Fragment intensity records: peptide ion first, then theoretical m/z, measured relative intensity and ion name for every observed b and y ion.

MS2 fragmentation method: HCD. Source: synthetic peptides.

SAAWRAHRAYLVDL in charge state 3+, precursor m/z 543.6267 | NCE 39
132.102 999 y1
159.076 430 b2
230.114 80 b3
247.129 579 y2
416.193 40 b4
468.749 260 b8++
504.268 270 b9++
529.293 30 y9++
572.294 559 b5
585.799 949 b10++
642.341 819 b11++
643.331 100 b6
691.876 210 b12++
700.383 60 y11++
735.902 100 y12++
749.389 709 b13++
780.390 80 b7

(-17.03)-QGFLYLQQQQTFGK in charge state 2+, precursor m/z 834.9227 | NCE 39
147.113 380 y1
204.134 859 y2
316.129 310 b3
351.203 539 y3
429.213 999 b4
452.250 509 y4
580.309 180 y5
592.277 210 b5
708.367 180 y6
836.426 130 y7
964.485 120 y8
1077.569 170 y9
1240.632 40 y10

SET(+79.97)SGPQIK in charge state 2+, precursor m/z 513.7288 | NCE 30
147.113 529 y1
217.082 789 b2
260.197 270 y2
398.096 130 b3
485.308 390 y4
542.330 789 y5
629.362 999 y6
810.376 200 y7

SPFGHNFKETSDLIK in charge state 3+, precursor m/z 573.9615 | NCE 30
147.113 490 y1
185.092 340 b2
260.197 190 y2
332.160 50 b3
373.281 130 y3
458.227 80 b8++
522.749 40 b9++
575.340 40 y5
597.822 40 y10++
640.284 50 b6
666.351 220 y11++
674.302 260 b12++
676.388 230 y6
694.862 589 y12++
730.844 170 b13++
768.396 999 y13++
787.386 90 b14++
805.430 420 y7
816.923 100 y14++
933.525 100 y8
1080.594 40 y9
1194.636 30 y10

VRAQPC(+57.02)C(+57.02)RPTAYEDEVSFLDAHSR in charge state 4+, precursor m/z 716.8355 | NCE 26
175.119 69 y1
262.151 69 y2
293.141 69 y5++
349.683 138 y6++
399.210 69 y3
423.217 103 y7++
466.733 276 y8++
470.247 172 y4
514.747 34 b8++
516.267 69 y9++
585.274 448 y5
649.316 103 b11++
673.972 103 b17+++
698.358 413 y6
730.848 172 b12++
795.369 207 b13++
845.426 276 y7
852.883 413 b14++
917.404 999 b15++
918.924 103 y16++
932.458 482 y8
966.938 310 b16++
1010.454 207 b17++
1031.527 69 y9
1083.988 172 b18++
1198.044 69 b20++

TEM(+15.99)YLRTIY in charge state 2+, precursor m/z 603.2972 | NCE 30
182.081 599 y1
231.098 829 b2
295.165 60 y2
378.133 280 b3
396.213 20 y3
405.694 330 b6++
456.218 390 b7++
488.252 40 y7++
541.196 70 b4
552.314 420 y4
552.773 30 y8++
665.398 490 y5
810.381 180 b6
828.461 999 y6
975.497 979 y7
1024.513 260 b8
1104.539 60 y8

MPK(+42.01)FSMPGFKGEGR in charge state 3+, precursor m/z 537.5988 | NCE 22
229.101 81 b2
232.140 135 y2
273.653 54 y5++
399.206 216 b3
418.204 216 y4
424.225 297 y8++
489.745 54 y9++
533.261 351 y10++
546.274 108 b4
606.795 675 y11++
633.307 54 b5
690.328 162 b12++
691.848 648 y12++
740.374 999 y13++
750.389 27 y7
764.347 81 b6
847.442 81 y8
918.421 54 b8
1065.515 81 y10

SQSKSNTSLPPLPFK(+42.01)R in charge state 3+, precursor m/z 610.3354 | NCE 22
216.098 10 b2
400.245 10 y6++
410.693 20 b8++
448.771 999 y7++
467.235 30 b9++
505.313 20 y8++
515.762 20 b10++
589.346 60 y4
620.830 10 b12++
799.482 110 y6
820.380 40 b8
896.535 190 y7
933.464 270 b9

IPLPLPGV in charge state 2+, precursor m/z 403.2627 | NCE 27
118.086 210 y1
175.108 50 y2
211.144 340 b2
272.160 999 y3
324.228 280 b3
421.281 440 b4
482.297 40 y5
534.365 739 b5
688.439 270 b7
692.434 20 y7

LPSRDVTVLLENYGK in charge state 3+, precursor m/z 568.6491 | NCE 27
147.113 80 y1
204.134 60 y2
211.144 20 b2
285.156 20 b5++
334.690 40 b6++
362.187 110 y6++
367.198 70 y3
385.214 150 b7++
418.729 160 y7++
434.748 330 b8++
468.263 50 y8++
481.241 180 y4
491.290 180 b9++
547.832 40 b10++
569.304 50 b5
610.283 609 y5
612.353 20 b11++
668.373 80 b6
669.375 20 b12++
723.367 999 y6
747.402 200 y13++
769.420 330 b7
795.928 619 y14++
836.451 589 y7
868.489 639 b8
935.520 110 y8
981.573 220 b9
1036.567 30 y9

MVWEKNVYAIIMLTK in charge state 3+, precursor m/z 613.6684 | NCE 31
147.113 180 y1
231.116 559 b2
248.160 400 y2
359.730 30 y6++
361.245 330 y3
417.195 50 b3
444.226 40 b7++
492.285 559 y4
546.238 110 b4
605.369 799 y5
647.384 400 y11++
674.360 120 b11++
711.905 110 y12++
718.453 559 y6
788.376 290 b6
789.490 999 y7
804.945 519 y13++
854.479 170 y14++
887.444 390 b7
952.554 579 y8
1051.622 100 y9
1121.545 100 b9
1165.665 260 y10
1293.760 100 y11
1422.802 30 y12

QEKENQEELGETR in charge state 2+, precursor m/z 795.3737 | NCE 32
175.119 270 y1
258.108 180 b2
276.167 939 y2
386.203 50 b3
405.209 110 y3
462.231 609 y4
515.246 90 b4
575.315 470 y5
629.289 90 b5
666.823 749 y11++
704.357 559 y6
731.344 150 y12++
833.400 659 y7
961.458 450 y8
1075.501 999 y9
1204.544 989 y10
1332.639 440 y11